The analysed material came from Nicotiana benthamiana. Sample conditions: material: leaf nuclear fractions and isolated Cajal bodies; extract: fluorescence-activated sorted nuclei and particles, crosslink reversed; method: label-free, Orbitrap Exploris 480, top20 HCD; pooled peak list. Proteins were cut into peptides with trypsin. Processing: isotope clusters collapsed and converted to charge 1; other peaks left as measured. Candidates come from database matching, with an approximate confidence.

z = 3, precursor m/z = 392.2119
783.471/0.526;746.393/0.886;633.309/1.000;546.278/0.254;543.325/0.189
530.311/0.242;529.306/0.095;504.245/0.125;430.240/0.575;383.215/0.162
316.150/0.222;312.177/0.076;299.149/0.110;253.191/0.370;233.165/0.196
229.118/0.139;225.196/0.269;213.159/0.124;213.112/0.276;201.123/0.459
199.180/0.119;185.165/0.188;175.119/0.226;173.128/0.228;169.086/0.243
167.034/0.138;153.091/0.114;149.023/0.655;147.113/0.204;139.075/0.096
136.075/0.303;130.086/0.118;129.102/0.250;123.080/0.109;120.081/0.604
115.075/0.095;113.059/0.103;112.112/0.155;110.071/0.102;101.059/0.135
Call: LSDILSYAHR - near certain
Chemical formula: C52H83N15O16
Precursor mass error: -0.3 ppm
Bonds covered: 8 of 9
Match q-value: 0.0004
Precursor neutral mass: 1173.614 Da
Labelled peaks:
783.471/0.526 <?>;746.393/0.886 <y6>;633.309/1.000 <y5>;546.278/0.254 <y4>;543.325/0.189 <?>
530.311/0.242 <?>;529.306/0.095 <?>;504.245/0.125 <?>;430.240/0.575 <y7^2+>;383.215/0.162 <y3>
316.150/0.222 <b3>;312.177/0.076 <y2>;299.149/0.110 <?>;253.191/0.370 <?>;233.165/0.196 <?>
229.118/0.139 <internal-DI>;225.196/0.269 <?>;213.159/0.124 <?>;213.112/0.276 <?>;201.123/0.459 <b2>
199.180/0.119 <?>;185.165/0.188 <?>;175.119/0.226 <y1>;173.128/0.228 <a2>;169.086/0.243 <?>
167.034/0.138 <?>;153.091/0.114 <?>;149.023/0.655 <?>;147.113/0.204 <?>;139.075/0.096 <?>
136.075/0.303 <immonium Y>;130.086/0.118 <?>;129.102/0.250 <?>;123.080/0.109 <?>;120.081/0.604 <?>
115.075/0.095 <?>;113.059/0.103 <?>;112.112/0.155 <?>;110.071/0.102 <immonium H>;101.059/0.135 <?>